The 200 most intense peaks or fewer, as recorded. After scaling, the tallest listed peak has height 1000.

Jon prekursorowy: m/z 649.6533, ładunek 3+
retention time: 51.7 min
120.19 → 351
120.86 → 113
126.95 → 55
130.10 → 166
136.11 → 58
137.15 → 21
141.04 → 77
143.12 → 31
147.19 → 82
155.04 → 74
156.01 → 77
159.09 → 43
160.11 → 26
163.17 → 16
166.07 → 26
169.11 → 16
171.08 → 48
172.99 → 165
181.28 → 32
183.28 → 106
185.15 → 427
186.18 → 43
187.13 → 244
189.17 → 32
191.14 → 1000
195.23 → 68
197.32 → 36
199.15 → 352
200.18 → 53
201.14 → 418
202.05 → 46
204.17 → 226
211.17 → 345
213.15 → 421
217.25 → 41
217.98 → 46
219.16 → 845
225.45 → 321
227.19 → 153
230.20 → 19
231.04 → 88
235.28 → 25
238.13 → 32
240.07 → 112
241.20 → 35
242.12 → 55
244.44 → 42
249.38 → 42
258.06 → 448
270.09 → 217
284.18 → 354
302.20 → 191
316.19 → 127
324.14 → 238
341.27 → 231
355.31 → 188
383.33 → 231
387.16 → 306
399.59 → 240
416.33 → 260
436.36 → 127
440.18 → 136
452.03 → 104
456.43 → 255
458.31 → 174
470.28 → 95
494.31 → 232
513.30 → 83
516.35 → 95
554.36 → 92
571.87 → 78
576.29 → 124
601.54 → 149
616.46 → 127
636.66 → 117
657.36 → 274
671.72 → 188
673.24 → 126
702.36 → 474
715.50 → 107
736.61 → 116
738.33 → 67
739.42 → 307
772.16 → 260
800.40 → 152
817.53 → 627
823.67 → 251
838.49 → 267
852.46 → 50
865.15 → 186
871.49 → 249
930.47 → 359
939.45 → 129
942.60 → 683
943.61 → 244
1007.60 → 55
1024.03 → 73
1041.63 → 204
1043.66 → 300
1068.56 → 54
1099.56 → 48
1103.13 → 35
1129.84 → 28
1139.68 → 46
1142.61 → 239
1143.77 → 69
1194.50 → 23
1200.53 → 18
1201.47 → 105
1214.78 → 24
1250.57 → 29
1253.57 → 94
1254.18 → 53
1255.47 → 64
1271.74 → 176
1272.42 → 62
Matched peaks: imm F at 120.19; y1-NH3 at 130.10; y1 at 147.19; y2-NH3 at 187.13; a2 at 191.14; b2-H2O at 201.14; y2 at 204.17; b2 at 219.16; y3-NH3 at 302.20; b4-H2O at 387.16; y4 at 416.33; y8²⁺ at 436.36; b5-H2O at 458.31; b10-H2O²⁺ at 494.31; y11²⁺ at 571.87; y12²⁺ at 636.66; y14²⁺ at 736.61; y15²⁺ at 772.16; y7 at 800.40; y17²⁺ at 865.15; y8 at 871.49; y9 at 942.60; y9 13C at 943.61; y10 at 1041.63; y11 at 1142.61; y11 13C at 1143.77; y12 at 1271.74
Assignment: FAADAEAETVAADRIPDGK
Est. probability: 99%
Could also be: none
Modifications: none
Chemical formula: C83H131N23O31
Monoisotopic mass: 1945.9381 Da
Intensity explained: 39%
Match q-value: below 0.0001
Protein match: Phosphoglycerate kinase (pgk, A0QWW3)
Position in protein: 284-302
Species: Mycolicibacterium smegmatis
Measured neutral mass: 1945.938 Da

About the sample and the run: This one is from Mycolicibacterium smegmatis. Recorded for this sample: material: whole cells; medium: Middlebrook 7H9; time: mid-exponential phase (OD600 0.8); genotype: wild type. Proteolytic enzyme: trypsin. Note that the instrument was Orbitrap Fusion. MS2 resolution: low (0.5 m/z tolerance).